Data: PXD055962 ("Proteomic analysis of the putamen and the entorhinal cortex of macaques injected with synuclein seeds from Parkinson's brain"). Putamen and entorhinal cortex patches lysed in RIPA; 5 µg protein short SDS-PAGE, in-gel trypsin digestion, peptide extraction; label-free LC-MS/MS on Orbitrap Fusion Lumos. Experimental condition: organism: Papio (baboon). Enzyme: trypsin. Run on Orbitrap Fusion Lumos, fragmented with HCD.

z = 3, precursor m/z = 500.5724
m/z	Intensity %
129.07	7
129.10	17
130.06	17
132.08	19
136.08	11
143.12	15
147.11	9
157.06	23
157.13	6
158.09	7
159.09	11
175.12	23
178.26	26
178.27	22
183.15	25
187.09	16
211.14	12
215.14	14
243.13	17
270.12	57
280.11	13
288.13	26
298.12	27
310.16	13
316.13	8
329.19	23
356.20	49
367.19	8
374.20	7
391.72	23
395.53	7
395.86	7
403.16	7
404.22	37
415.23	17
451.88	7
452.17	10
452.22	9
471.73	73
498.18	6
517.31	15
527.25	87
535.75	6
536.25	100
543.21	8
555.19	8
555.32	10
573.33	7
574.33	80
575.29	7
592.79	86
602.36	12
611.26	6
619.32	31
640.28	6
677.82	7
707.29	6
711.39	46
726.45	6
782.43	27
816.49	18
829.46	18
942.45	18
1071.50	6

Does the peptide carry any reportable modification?
Yes, namely carbamidomethylation on C5.

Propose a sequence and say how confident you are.
EWIEC[Carbamidomethyl]AHGIGATR
Confidence: 99%

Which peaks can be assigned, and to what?
129.07 internal-GA
158.09 y_1-NH3
159.09 Imm-W
175.12 y_1
215.14 internal-IE-CO
243.13 internal-IE
288.13 a_2
298.12 b_2-H2O
316.13 b_2
329.19 y_3-H2O
356.20 y_7 2+
391.72 y_8 2+
395.53 y_11 3+
395.86 y_11 3+ iso1
403.16 internal-IEC[Carbamidomethyl]
404.22 y_4
471.73 y_9 2+
498.18 internal-EC[Carbamidomethyl]AH
517.31 y_5
527.25 y_10-H2O 2+
536.25 y_10 2+
574.33 y_6
592.79 y_11 2+
711.39 y_7
782.43 y_8
942.45 y_9
1071.50 y_10